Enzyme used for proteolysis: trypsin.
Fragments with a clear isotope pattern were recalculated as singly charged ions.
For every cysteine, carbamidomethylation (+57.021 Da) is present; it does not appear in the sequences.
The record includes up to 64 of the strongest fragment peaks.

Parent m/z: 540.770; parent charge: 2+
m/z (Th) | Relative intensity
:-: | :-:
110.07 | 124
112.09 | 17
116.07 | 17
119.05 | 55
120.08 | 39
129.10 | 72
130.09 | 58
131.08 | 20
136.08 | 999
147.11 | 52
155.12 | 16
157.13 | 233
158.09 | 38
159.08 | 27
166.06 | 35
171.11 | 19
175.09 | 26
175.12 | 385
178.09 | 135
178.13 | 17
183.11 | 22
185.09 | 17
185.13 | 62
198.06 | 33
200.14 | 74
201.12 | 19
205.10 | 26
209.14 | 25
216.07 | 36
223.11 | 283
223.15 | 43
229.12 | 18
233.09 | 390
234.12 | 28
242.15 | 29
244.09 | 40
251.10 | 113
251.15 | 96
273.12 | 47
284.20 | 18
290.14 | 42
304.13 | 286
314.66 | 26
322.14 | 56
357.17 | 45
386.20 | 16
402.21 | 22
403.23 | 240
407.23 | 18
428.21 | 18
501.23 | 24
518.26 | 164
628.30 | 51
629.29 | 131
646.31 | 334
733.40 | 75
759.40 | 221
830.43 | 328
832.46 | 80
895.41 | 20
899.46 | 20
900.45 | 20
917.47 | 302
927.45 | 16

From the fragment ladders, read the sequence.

Charge 2+ and m/z 540.770 put the neutral mass of the precursor at 1079.525 Da.

Series: y; read from: C-terminus; start: water plus a proton (19.018):
y1 175.12: +156.10 = R
y2 290.14: +115.02 = D
y3 403.23: +113.09 = L/I
y4 518.26: +115.03 = D
y5 646.31: +128.05 = Q
y6 759.40: +113.09 = L/I
y7 830.43: +71.03 = A
y8 917.47: +87.04 = S
From the final y ion to the whole peptide (MH+): 163.06 = Y

b series, read from the N-terminus, beginning at a proton (1.007):
b2 251.10: +250.09 = perhaps S + Y (order unknown)
b3 322.14: +71.04 = A

Matched peptide: YSAIQDLDR. Calculated mass: 1079.525 Da. The ladders do not distinguish L from I.

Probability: 99%
Peak assignments:
- 136.08: imm Y
- 233.09: b2-H2O
- 175.12: y1
- 646.31: y5
- 830.43: y7
- 917.47: y8
- 304.13: b3-H2O
- 223.11: a2
- 403.23: y3
- 157.13: int(AI-CO)
- 759.40: y6
- 518.26: y4
- 629.29: y5-NH3
- 251.10: b2
- 185.13: int(AI)
- 322.14: b3
- 628.30: y5-H2O
- 273.12: y2-NH3
- 357.17: int(IQD)
- 290.14: y2
- 244.09: int(QD)
- 158.09: y1-NH3
- 242.15: int(IQ)
- 159.08: int(SA)
- 314.66: y5-H2O^2
- 501.23: y4-NH3
- 899.46: y8-H2O
- 131.08: int(SA-CO)
- 900.45: y8-NH3
- 201.12: int(DL-CO)
- 229.12: int(DL)
- 428.21: int(AIQD)
- 112.09: imm R-NH3
- 386.20: y3-NH3